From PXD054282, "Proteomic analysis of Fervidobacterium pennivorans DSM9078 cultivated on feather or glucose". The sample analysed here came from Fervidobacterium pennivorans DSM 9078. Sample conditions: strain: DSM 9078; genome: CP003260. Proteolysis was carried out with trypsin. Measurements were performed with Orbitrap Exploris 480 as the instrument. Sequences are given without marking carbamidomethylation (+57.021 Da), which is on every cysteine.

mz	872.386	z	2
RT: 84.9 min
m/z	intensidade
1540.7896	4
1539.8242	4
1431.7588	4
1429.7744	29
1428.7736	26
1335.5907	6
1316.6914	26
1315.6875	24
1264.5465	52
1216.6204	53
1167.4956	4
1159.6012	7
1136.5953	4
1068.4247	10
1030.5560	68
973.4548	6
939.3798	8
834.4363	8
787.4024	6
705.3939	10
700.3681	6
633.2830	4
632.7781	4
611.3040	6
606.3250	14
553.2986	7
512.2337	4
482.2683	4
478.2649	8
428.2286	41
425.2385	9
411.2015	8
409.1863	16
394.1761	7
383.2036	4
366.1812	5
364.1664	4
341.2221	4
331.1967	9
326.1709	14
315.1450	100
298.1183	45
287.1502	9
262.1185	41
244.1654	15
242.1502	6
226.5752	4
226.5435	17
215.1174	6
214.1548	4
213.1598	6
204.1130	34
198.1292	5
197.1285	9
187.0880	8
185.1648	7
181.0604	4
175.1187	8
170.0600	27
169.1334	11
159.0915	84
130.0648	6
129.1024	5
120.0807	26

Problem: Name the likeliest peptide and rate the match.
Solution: FNFAPVEMCQVMDR
Confidence in the match: high, 99%

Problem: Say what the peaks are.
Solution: 175.1187 (y1), 939.3798 (y7), 1068.4247 (y8), 1167.4956 (y9), 1264.5465 (y10), 632.7781 (y10++), 1335.5907 (y11), 262.1185 (b2), 409.1863 (b3), 120.0807 (imm. F), 633.2830 (y10++ isotope)
Likely also present: WQLVGEPVEVQFSPK, 2+, precursor 871.96. Ions: 244.1654 (y2), 315.1450 (b2), 331.1967 (y3), 428.2286 (b3), 478.2649 (y4), 606.3250 (y5), 705.3939 (y6), 834.4363 (y7), 1030.5560 (y9), 1159.6012 (y10), 1216.6204 (y11), 1315.6875 (y12), 1428.7736 (y13)